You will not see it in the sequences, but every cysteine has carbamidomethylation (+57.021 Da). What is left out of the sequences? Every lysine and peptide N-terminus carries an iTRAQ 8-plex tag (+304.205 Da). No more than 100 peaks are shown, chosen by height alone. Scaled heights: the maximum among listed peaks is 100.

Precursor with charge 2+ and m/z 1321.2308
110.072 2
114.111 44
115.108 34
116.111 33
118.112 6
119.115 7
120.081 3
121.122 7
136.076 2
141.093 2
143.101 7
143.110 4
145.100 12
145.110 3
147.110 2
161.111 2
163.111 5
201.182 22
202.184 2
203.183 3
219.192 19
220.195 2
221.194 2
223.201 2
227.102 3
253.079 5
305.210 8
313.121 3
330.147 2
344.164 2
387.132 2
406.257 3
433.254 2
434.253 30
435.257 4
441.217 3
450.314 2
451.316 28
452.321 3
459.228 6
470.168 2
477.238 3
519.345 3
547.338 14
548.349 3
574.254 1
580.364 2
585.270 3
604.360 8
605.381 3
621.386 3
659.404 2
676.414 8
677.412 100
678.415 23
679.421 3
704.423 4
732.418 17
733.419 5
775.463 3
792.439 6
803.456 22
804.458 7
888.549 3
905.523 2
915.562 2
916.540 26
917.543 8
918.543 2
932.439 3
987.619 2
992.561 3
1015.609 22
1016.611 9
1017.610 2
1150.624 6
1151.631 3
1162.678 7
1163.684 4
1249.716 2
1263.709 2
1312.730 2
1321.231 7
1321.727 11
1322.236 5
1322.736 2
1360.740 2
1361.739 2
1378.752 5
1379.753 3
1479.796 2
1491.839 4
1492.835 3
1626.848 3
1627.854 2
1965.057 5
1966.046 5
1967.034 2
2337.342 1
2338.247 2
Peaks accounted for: 114.111 reporter ion; 115.108 reporter ion; 116.111 reporter ion; 118.112 reporter ion; 119.115 reporter ion; 121.122 reporter ion; 227.102 internal PE; 305.210 tag ion; 406.257 a1; 434.253 b1; 435.257 b1 isotope; 451.316 y1; 452.321 y1 isotope; 519.345 a2; 547.338 b2; 580.364 y2; 604.360 b3; 659.404 y3-H2O; 677.412 y3; 678.415 y3 isotope; 679.421 y3 2nd isotope; 704.423 a4; 732.418 b4; 733.419 b4 isotope; 775.463 a5; 792.439 y4; 803.456 b5; 804.458 b5 isotope; 888.549 a6; 905.523 y5; 916.540 b6; 917.543 b6 isotope; 918.543 b6 2nd isotope; 987.619 a7; 992.561 y6; 1015.609 b7; 1016.611 b7 isotope; 1017.610 b7 2nd isotope; 1150.624 y8; 1151.631 y8 isotope; 1162.678 b8; 1163.684 b8 isotope; 1249.716 b9; 1263.709 y9; 1312.730 prec-NH3 2+; 1321.231 prec 2+; 1321.727 prec 2+ isotope; 1322.236 prec 2+ 2nd isotope; 1322.736 prec 2+ 3rd isotope; 1360.740 b10-H2O; 1361.739 b10-H2O isotope; 1378.752 b10; 1379.753 b10 isotope; 1479.796 y11; 1491.839 b11; 1492.835 b11 isotope; 1626.848 y12; 1627.854 y12 isotope; 1965.057 b16; 1966.046 b16 isotope; 1967.034 b16 2nd isotope
Potential peptides: {"ELGQALVFSEIGTSLDPEK": "99%"}
Modifications: only the fixed ones
Error: -0.0 ppm
Intensity explained: 79%
Cleavages seen: 17 of 18
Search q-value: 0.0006
Protein match: Inositol-1-monophosphatase (C7M84_008321, A0A3R7M590)
Measured neutral mass: 2640.447 Da

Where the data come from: This one is from Penaeus vannamei. Recorded for this sample: material: hepatopancreas; treatment: white spot syndrome virus infection; time: 12 h post infection. The protease used was trypsin. Analysis was carried out on Q Exactive HF.